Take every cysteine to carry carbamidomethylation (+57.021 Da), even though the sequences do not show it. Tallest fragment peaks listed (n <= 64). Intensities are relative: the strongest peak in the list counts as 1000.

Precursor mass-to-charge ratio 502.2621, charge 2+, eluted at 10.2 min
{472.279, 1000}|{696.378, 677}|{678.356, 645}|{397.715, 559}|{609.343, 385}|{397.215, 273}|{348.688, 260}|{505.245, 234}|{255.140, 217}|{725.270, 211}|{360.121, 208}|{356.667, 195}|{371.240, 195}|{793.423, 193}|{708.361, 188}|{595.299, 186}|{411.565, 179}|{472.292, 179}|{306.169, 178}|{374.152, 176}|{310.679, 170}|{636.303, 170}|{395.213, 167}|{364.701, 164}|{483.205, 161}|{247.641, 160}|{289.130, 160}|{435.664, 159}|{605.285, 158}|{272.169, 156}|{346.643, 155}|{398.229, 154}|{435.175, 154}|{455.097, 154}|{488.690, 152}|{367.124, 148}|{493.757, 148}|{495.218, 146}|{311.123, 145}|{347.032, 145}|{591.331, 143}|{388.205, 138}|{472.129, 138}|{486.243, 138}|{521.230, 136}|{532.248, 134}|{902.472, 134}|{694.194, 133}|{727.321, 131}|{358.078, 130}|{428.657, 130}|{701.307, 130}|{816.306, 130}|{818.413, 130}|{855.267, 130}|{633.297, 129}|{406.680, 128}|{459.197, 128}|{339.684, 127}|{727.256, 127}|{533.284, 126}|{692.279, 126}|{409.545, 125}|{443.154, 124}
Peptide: [Gln->pyro-Glu]-QVPSHTVPR [99%]
Formula: C44H70N14O13
Theoretical neutral mass: 1002.5247 Da
Error: -15.0 ppm
Matched intensity: 32%
Fragment annotation:
  696.378 y6
  678.356 y6-H2O
  609.343 y5
  397.215 y7++
  348.688 y6++
  255.140 y2-NH3
  371.240 y3
  793.423 y7
  472.292 y4
  272.169 y2
  493.757 precursor-NH3++
  591.331 y5-H2O
  388.205 y7-H2O++
  532.248 b5
  633.297 b6
  339.684 y6-H2O++

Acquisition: Recorded for this sample: organism: Macaca fascicularis; material: sperm. Protein cleavage by trypsin. The instrument used was timsTOF Pro.